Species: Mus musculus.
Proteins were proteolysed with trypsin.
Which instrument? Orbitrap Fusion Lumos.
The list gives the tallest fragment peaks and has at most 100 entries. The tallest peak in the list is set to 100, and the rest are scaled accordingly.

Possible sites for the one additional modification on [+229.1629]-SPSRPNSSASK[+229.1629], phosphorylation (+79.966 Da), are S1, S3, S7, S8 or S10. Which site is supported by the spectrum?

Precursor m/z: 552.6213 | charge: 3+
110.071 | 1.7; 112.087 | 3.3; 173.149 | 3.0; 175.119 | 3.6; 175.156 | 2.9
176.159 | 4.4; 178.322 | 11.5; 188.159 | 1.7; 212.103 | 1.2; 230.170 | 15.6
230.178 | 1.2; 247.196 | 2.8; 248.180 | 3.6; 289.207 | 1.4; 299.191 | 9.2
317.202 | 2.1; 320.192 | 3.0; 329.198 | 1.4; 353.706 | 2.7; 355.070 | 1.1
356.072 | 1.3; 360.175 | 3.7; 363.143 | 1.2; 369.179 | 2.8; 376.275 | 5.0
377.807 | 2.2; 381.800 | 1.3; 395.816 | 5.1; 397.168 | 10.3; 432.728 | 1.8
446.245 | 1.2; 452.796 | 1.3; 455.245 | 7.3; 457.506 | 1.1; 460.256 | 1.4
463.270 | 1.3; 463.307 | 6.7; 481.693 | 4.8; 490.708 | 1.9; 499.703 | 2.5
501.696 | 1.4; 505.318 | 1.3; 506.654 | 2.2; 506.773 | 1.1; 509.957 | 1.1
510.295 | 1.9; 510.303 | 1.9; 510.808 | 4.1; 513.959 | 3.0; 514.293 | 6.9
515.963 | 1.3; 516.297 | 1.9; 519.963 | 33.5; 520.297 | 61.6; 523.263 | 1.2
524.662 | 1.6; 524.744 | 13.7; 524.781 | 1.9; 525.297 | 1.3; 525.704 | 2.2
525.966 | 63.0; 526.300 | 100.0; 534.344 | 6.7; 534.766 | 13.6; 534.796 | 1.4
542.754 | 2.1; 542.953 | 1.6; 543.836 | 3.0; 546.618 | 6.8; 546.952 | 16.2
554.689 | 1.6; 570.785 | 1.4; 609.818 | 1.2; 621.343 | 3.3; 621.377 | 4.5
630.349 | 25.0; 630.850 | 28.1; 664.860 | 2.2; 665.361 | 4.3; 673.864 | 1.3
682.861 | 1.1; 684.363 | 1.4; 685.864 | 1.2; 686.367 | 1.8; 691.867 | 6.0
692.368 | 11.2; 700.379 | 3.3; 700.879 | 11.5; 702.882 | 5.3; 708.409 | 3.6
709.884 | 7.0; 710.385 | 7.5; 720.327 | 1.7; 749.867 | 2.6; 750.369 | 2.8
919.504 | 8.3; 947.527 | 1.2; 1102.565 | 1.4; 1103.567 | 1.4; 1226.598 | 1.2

The site is S1, that is, [+229.1629]-S[+79.9663]PSRPNSSASK[+229.1629]. ion(s): b(1) at 397.168 and y(10)^2 at 630.349 | fits: S1 | does not fit: S3. A modification at S1 accounts for b(1) at 397.168, y(10)^2 at 630.349 and y(7) at 919.504, whereas one at S7 does not. Ion evidence (b(1) at 397.168, y(10)^2 at 630.349 and y(7) at 919.504) fits S1, not S8.

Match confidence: 0.95
Fragment annotation:
immonium R-17 112.087
tag ion 230.170
b(4)-98^2 320.192
b(4)-18^2 360.175
b(4)^2 369.179
y(1) 376.275
b(1) 397.168
y(7)^2 460.256
y(2) 463.307
prec-98^3 519.963
prec-98^3 isotope 520.297
y(3) 534.344
prec-18^3 546.618
prec-17^3 546.952
y(10)-18^2 621.343
y(4) 621.377
y(10)^2 630.349
y(10)^2 isotope 630.850
y(5) 708.409
b(4)-17 720.327
y(7) 919.504